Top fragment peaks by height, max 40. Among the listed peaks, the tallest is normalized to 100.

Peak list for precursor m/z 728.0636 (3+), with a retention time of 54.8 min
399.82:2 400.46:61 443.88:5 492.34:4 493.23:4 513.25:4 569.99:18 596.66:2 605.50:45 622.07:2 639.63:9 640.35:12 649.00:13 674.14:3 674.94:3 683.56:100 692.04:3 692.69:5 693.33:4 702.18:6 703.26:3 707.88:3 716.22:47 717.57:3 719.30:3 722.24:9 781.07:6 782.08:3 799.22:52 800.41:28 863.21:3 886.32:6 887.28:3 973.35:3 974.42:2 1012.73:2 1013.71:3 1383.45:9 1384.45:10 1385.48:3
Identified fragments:
y4: 702.18
y5: 799.22
y5^2: 400.46
y6: 886.32
y7: 973.35
b8^2: 513.25
b10^2: 605.50
b11^2: 649.00
b12: 1383.45
b11-H2O^2: 639.63
b12-H2O^2: 683.56
b9^2 or y9-H2O^2: 569.99
p-H2O^3: 722.24
y4 M+1: 703.26
y5 M+1: 800.41
y6 M+1: 887.28
y7 M+1: 974.42
Peptide call: [TMT6plex]-SNGPTPELLASSPPDNK[TMT6plex], probable
Molecular formula: C89[13C]8H158N22[15N]2O32; Theoretical neutral mass: 2181.1683 Da; Mass error: +0.3 ppm; Backbone bonds with an ion: 5 of 16; Protein's organism: Mus musculus; Residues the ladder does not order: S1-L8, L9-A10, P14-K17

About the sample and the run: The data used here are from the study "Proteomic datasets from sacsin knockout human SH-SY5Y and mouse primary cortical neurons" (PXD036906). Sample from Mus musculus. Digested with trypsin. Acquired with CID fragmentation. MS2 resolution: low (0.5 m/z tolerance).